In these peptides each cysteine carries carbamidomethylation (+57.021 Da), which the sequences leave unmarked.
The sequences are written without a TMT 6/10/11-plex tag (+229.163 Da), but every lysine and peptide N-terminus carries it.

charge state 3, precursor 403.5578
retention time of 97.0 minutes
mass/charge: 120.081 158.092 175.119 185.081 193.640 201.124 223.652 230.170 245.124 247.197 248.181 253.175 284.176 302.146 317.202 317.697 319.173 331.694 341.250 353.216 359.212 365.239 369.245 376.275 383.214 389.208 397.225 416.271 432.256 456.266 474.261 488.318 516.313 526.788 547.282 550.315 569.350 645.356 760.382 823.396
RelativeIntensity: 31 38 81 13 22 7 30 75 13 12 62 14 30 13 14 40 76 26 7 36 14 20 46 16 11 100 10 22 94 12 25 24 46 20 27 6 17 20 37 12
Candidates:
1) RFEDLGSR (0.99)
Modified residues: only the fixed ones
Theoretical neutral mass: 1207.6512 Da
Mass error: +0.3 ppm
Intensity explained: 60%
Source protein: YLP motif-containing protein 1 (YLPM1, P49750)
Neutral mass: 1207.652 Da
Annotated peaks: 120.081 [F immonium]; 158.092 [y1-17]; 175.119 [y1]; 193.640 [b1(2+)]; 230.170 [whole tag]; 245.124 [y2-17]; 302.146 [y3-17]; 319.173 [y3]; 331.694 [b3(2+)]; 389.208 [b4(2+)]; 432.256 [y4]; 474.261 [b6(2+)]; 516.313 [b2-17]; 547.282 [y5]; 645.356 [b3-17]; 760.382 [b4-17]; 823.396 [y7]

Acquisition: Species of origin: Homo sapiens. Sample conditions: material: lung tissue; clinical group: never-smoker lung adenocarcinoma without EGFR or ALK alteration; extract: tryptic peptides, high-pH reversed-phase fraction, global proteome; fraction: 14. Protein digestion was performed with trypsin. MS/MS on Q Exactive, fragmentation by HCD.